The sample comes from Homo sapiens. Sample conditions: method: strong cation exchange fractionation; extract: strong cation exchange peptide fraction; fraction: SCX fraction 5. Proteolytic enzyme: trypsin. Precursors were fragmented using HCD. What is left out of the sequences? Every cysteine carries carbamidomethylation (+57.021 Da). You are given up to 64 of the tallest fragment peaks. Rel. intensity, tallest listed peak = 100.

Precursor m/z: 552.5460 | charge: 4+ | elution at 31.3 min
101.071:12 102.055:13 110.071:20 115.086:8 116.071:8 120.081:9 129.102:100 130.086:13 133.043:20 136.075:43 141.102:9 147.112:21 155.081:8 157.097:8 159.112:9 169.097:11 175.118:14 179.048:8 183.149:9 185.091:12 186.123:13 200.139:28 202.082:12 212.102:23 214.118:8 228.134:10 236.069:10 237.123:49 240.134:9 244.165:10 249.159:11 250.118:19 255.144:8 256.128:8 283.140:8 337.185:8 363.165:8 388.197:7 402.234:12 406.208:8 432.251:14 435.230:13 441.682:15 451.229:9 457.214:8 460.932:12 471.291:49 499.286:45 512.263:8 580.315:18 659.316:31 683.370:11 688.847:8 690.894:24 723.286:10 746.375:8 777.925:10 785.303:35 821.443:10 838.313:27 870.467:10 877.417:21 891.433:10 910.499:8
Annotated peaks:
147.11  y1+
471.29  y4+
683.37  y6+
690.89  y13++
460.93  y13+++
777.93  y15++
821.44  y16++
580.32  y17+++
212.10  b3+
283.14  b4+
129.10  y1-H2O+
130.09  y1-NH3+
910.50  y18-H2O++
451.23  b6-H2O+
255.14  a4+
256.13  int(PAS)
Candidate sequences:
* GGPASVPSSSPGTSVKKPDPNIK, probability 0.90
Elemental formula: C95H159N27O33
Theoretical neutral mass: 2206.1594 Da
Precursor error: -2.0 ppm
Intensity explained: 32%
Protein match: Cytoplasmic dynein 1 light intermediate chain 2 (DYNC1LI2, O43237)
Position in protein: 398-420
Organism: Homo sapiens
Neutral mass: 2206.155 Da
Order not fixed by the main ion series: G1-P3, S5-V6, P11-K17, P18-D19, P20-I22